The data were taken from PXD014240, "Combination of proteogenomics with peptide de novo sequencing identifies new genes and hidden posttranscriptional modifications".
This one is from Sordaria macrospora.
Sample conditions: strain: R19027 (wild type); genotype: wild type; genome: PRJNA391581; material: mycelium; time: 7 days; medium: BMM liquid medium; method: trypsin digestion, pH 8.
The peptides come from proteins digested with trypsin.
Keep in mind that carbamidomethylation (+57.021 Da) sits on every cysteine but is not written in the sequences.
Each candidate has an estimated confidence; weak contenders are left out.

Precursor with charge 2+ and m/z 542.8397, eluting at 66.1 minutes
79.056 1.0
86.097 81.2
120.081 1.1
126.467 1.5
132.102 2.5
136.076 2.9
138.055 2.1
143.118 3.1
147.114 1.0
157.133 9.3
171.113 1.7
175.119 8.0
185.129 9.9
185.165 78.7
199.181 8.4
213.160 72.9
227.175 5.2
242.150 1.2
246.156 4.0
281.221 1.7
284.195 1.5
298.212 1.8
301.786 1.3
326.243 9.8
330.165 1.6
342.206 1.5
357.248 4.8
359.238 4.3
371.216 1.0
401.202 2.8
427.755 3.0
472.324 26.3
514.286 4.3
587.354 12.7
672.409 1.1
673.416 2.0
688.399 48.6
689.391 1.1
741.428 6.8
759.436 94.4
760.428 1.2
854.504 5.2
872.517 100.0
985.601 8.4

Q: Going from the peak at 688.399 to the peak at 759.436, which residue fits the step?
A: The spacing comes out at 71.037. That corresponds to alanine (A), residue mass 71.037.

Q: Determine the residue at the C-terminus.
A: It is arginine (R).

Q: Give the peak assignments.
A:
m/z 86.10: immonium L/I
m/z 157.13: int IA-CO
m/z 175.12: y1
m/z 185.13: int IA
m/z 185.17: a2
m/z 199.18: int LI-CO
m/z 213.16: b2
m/z 227.18: int LI
m/z 246.16: y2
m/z 298.21: int LIA
m/z 326.24: b3
m/z 330.17: int TDL
m/z 359.24: y3
m/z 371.22: y7-H2O^2
m/z 401.20: int IATD
m/z 427.76: y8-H2O^2
m/z 472.32: y4
m/z 587.35: y5
m/z 688.40: y6
m/z 741.43: y7-H2O
m/z 759.44: y7
m/z 854.50: y8-H2O
m/z 872.52: y8
m/z 985.60: y9

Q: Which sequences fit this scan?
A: VLIATDLLAR
Certainty: 0.99

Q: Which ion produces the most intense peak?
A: That peak, m/z 872.517, is y8: the last 8 residues (IATDLLAR), charge 1+.